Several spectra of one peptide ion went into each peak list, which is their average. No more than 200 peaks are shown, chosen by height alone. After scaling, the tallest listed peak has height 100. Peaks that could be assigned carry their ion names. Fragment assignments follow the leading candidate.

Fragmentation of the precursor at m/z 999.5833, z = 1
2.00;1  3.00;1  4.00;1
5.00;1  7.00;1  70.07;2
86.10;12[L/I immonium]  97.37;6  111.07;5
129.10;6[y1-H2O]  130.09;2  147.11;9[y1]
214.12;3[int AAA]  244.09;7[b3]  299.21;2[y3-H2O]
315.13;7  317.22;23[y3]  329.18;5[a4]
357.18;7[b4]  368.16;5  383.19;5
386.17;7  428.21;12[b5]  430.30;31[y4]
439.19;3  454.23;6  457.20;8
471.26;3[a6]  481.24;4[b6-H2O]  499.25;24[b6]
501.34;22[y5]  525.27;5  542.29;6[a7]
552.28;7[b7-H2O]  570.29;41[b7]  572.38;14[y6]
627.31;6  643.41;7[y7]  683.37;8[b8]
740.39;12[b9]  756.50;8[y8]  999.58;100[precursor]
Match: AGDIAAAIGLK
Chance of being right: 99%
Mods: none
Formula: C44H78N12O14
Share of listed intensity explained: 85%
Cleavages seen: 8 of 10
Organism: Escherichia coli
Order taken from the database: A1-D3

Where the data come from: The sample was obtained from Escherichia coli. The fragmentation method was HCD.